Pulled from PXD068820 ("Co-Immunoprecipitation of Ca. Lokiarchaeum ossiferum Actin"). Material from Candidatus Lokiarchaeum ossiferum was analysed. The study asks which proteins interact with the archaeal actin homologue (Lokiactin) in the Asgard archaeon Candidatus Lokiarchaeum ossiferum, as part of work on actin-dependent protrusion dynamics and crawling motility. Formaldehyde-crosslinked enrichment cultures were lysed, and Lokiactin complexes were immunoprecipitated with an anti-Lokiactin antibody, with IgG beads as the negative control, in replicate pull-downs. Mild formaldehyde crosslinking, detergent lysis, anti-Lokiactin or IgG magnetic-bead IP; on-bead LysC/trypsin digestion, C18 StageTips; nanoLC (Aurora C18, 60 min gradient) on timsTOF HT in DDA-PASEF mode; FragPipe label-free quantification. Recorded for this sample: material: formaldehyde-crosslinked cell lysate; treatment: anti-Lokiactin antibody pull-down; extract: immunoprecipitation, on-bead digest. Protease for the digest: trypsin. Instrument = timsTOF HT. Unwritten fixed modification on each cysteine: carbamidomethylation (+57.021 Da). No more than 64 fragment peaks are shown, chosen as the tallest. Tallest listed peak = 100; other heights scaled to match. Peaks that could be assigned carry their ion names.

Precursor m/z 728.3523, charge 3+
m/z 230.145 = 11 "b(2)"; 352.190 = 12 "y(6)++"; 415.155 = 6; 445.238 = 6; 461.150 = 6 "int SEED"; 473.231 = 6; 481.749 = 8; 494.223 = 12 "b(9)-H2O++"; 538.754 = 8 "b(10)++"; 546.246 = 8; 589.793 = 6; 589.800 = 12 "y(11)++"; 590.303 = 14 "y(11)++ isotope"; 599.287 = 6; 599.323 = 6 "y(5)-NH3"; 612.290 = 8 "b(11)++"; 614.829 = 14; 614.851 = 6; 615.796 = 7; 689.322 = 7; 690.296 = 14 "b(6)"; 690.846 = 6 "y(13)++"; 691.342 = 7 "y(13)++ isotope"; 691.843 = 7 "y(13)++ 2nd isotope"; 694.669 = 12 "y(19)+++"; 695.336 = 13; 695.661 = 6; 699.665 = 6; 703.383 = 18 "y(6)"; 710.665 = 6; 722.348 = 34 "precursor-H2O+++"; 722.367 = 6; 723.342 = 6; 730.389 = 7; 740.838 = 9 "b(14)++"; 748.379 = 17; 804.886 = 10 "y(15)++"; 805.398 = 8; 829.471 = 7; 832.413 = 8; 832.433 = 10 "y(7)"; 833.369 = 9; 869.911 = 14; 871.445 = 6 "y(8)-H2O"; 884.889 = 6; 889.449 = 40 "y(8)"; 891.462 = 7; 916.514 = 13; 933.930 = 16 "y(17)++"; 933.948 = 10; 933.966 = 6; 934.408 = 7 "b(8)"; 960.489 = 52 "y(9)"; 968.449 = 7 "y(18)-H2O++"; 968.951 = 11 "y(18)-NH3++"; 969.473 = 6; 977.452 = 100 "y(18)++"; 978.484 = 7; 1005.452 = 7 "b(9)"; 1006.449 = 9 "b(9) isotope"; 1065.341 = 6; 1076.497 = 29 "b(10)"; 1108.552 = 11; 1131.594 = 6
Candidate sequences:
  TKSEEDLMAAFAGESQANRK (0.99)
Modified residues: none; Chemical formula: C90H147N27O34S; Calculated monoisotopic mass: 2182.0324 Da; Precursor error: +1.2 ppm; Cleavages seen: 13 of 19; Protein match: Rubrerythrin (NEF87_000310, A0ABY6HKI0); Species: Candidatus Lokiarchaeum; Precursor neutral mass: 2182.035 Da